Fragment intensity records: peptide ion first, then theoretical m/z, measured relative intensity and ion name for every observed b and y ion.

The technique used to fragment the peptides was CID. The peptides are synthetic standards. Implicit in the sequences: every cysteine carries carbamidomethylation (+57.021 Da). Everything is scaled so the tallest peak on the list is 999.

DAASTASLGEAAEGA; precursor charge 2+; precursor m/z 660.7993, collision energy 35
187.071   34 [b2], 258.108   138 [b3], 276.119   69 [y3], 345.140   86 [b4], 347.156   103 [y4]
418.193   207 [y5], 446.188   69 [b5], 517.225   344 [b6], 547.236   241 [y6], 604.257   999 [y7]
717.341   620 [y8], 774.363   172 [b9], 804.373   620 [y9], 875.411   172 [y10], 903.405   344 [b10]
974.443   172 [b11], 976.458   138 [y11], 1045.480   258 [b12], 1063.490   189 [y12], 1134.527   34 [y13]
1174.522   310 [b13]

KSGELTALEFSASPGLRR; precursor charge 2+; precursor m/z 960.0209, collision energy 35
402.198   13 [b4], 444.304   39 [y3], 465.251   26 [b9++], 495.778   26 [y9++], 501.326   26 [y4]
515.282   52 [b5], 538.785   39 [b10++], 560.299   39 [y10++], 582.301   65 [b11++], 598.378   130 [y5]
616.330   52 [b6], 616.841   52 [y11++], 652.359   78 [y12++], 661.335   39 [b13++], 685.410   91 [y6]
687.367   117 [b7], 702.883   78 [y13++], 738.372   78 [b15++], 756.448   467 [y7], 759.425   506 [y14++]
794.914   78 [b16++], 800.451   130 [b8], 843.480   104 [y8], 852.457   285 [y16++], 872.965   156 [b17++]
895.973   753 [y17++], 929.494   999 [b9], 990.548   208 [y9], 1076.562   117 [b10], 1119.591   52 [y10]
1163.594   52 [b11], 1232.675   52 [y11], 1234.631   78 [b12], 1303.712   117 [y12], 1321.663   91 [b13]
1404.759   52 [y13], 1418.716   39 [b14], 1475.738   13 [b15], 1517.844   39 [y14], 1588.822   26 [b16]
1703.907   26 [y16], 1744.923   272 [b17], 1790.940   26 [y17]

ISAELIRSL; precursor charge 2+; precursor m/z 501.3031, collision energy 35
201.123   457 [b2], 219.134   885 [y2], 244.663   57 [y4++], 272.160   43 [b3], 365.727   29 [y6++]
375.235   814 [y3], 392.240   157 [b7++], 401.203   928 [b4], 435.756   785 [b8++], 444.761   428 [y8++]
488.319   999 [y4], 514.287   357 [b5], 601.403   657 [y5], 627.371   400 [b6], 730.446   385 [y6]
783.472   685 [b7], 801.483   970 [y7], 870.504   257 [b8], 888.515   328 [y8]

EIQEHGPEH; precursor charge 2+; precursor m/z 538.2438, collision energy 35
156.077   180 [y1], 243.134   90 [b2], 288.630   40 [y5++], 319.151   30 [b5++], 353.151   260 [y6++]
371.193   200 [b3], 382.172   180 [y3], 396.188   30 [b7++], 417.180   310 [y7++], 439.194   999 [y4]
460.709   210 [b8++], 473.723   739 [y8++], 500.235   160 [b4], 576.253   729 [y5], 637.294   330 [b5]
694.315   170 [b6], 705.295   400 [y6], 833.354   529 [y7], 920.411   699 [b8]

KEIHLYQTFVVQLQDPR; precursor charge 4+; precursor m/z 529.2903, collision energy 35
175.119   10 [y1], 254.648   10 [b4++], 258.145   20 [b2], 272.172   450 [y2], 314.674   80 [y5++]
371.229   10 [b3], 378.704   90 [y6++], 387.199   140 [y3], 420.564   90 [b10+++], 428.238   100 [y7++]
453.587   480 [b11+++], 477.772   10 [y8++], 496.273   220 [b12+++], 507.274   30 [b8++], 508.288   30 [b4]
515.257   380 [y4], 533.968   60 [b13+++], 576.654   130 [b14+++], 580.809   120 [b9++], 614.996   280 [b15+++]
621.372   20 [b5], 628.341   290 [y5], 630.343   999 [b10++], 647.347   10 [b16+++], 662.686   30 [y16+++]
665.859   10 [y11++], 679.877   420 [b11++], 743.906   799 [b12++], 756.400   140 [y6], 800.448   140 [b13++]
855.468   20 [y7]

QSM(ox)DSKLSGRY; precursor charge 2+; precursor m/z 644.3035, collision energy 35
395.204   166 [y3], 405.727   333 [y7++], 482.236   500 [y4], 536.758   333 [y9++], 553.767   500 [b10++]
595.320   999 [y5], 810.447   666 [y7]

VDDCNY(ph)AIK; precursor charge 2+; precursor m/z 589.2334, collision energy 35
215.103   180 [b2], 260.197   90 [y2], 330.130   140 [b3], 331.234   160 [y3], 424.672   100 [y6++]
482.186   999 [y7++], 490.160   60 [b4], 539.699   669 [y8++], 574.264   170 [y4], 604.203   40 [b5]
688.307   340 [y5], 847.233   80 [b6], 848.337   270 [y6], 918.270   150 [b7], 963.364   909 [y7]
1031.354   400 [b8], 1078.391   350 [y8]

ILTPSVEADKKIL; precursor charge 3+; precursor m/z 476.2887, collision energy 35
227.175   147 [b2], 328.223   49 [b3], 344.224   49 [y6++], 458.279   49 [y8++], 501.376   33 [y4]
550.322   246 [y10++], 591.840   82 [b11++], 600.845   999 [y11++], 648.382   229 [b12++], 657.387   115 [y12++]

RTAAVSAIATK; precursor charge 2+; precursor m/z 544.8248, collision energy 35
248.160   320 [y2], 258.156   30 [b2], 319.198   310 [y3], 329.193   70 [b3], 385.730   190 [b8++]
400.230   40 [b4], 421.248   90 [b9++], 432.282   90 [y4], 471.772   110 [b10++], 499.299   130 [b5]
503.319   40 [y5], 586.331   80 [b6], 590.351   80 [y6], 657.368   729 [b7], 689.419   20 [y7]
760.456   20 [y8], 770.452   829 [b8], 831.493   30 [y9], 841.489   999 [b9], 932.541   100 [y10]
942.537   460 [b10]

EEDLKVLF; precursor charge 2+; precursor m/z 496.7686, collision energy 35
166.086   811 [y1], 259.092   29 [b2], 279.170   203 [y2], 308.153   29 [b5++], 357.687   43 [b6++]
367.726   29 [y6++], 378.239   232 [y3], 414.229   348 [b7++], 432.247   14 [y7++], 487.203   999 [b4]
506.334   550 [y4], 615.298   14 [b5], 619.418   43 [y5], 714.367   43 [b6], 734.445   116 [y6]
827.451   362 [b7]